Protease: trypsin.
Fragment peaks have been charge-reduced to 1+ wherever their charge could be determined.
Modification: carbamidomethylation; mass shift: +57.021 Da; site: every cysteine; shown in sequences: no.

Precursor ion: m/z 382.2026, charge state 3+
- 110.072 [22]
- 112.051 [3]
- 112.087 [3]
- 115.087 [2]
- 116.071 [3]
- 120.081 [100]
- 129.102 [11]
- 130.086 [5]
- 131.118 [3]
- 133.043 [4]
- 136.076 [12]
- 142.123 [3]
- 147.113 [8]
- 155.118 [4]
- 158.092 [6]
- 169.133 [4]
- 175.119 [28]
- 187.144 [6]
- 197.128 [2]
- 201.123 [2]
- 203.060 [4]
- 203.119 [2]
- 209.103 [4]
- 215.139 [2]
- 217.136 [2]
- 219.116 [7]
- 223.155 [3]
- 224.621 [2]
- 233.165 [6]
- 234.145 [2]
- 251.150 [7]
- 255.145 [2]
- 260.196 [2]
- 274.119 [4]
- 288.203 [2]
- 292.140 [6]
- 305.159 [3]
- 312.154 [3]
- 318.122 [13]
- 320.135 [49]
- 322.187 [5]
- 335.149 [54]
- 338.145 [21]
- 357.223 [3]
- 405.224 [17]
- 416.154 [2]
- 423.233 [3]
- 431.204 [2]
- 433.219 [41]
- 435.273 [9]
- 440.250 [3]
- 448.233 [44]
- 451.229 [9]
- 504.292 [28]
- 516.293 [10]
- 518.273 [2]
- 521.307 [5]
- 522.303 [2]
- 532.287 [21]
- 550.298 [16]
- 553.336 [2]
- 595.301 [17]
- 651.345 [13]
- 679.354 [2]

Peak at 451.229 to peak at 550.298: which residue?
gap=99.069; residue=valine (V); residue mass=99.068

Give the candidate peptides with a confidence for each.
EAHLVFLCR
ID confidence: secure, 99%
Competing matches: none in contention

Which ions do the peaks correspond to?
immonium F 120.08 | y2 335.15 | b3-18 320.14 | y3 448.23 | b4-18 433.22 | y1 175.12 | immonium H 110.07 | b3 338.15 | b5-18 532.29 | y4 595.30 | b5 550.30 | y2-17 318.12 | b4 451.23 | int(HL) 251.15 | y1-17 158.09 | int(AHL) 322.19 | immonium C(cam) 133.04 | int(AH) 209.10 | int(HL-28) 223.16 | a4 423.23 | immonium R-17 112.09 | y3-17 431.20 | b6-18 679.35 | y3(2+) 224.62 | a5 522.30